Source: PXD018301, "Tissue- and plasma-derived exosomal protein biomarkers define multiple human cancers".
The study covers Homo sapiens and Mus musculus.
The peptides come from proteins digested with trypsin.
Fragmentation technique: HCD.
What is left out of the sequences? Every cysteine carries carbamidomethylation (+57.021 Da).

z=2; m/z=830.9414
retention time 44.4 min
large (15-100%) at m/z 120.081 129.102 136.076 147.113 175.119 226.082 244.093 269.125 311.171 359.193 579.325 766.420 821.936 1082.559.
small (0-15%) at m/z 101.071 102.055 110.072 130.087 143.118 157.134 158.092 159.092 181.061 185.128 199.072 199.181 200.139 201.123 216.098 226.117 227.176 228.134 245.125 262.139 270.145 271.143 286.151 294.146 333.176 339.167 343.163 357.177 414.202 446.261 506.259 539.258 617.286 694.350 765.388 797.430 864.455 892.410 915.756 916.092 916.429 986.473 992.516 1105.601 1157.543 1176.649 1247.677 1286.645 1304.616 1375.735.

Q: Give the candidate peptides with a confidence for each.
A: ERQAALQVADGFISR (prob. 0.99)

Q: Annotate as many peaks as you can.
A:
101.071 → Q immonium
102.055 → a1
120.081 → F immonium
157.134 → int AL-28
158.092 → y1-17
175.119 → y1
185.128 → int AL
200.139 → int QV-28
201.123 → int IS
228.134 → int QV
244.093 → int ADG
245.125 → y2-17
269.125 → b2-17
271.143 → int QAA
286.151 → b2
343.163 → int VADG
539.258 → b5-17
579.325 → y5
694.350 → y6
765.388 → y7
766.420 → y14(2+)
797.430 → b7
821.936 → precursor-18(2+)
864.455 → y8
992.516 → y9
1082.559 → b10
1105.601 → y10
1176.649 → y11
1247.677 → y12
1286.645 → b12
1375.735 → y13

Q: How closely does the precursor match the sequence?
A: Referenced to the computed m/z of 830.9419, the error is -0.6 ppm.

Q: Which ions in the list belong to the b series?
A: b2, b7, b10 and b12.

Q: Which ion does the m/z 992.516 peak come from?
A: m/z 992.516 represents y9, namely the last 9 residues (QVADGFISR), charge 1+.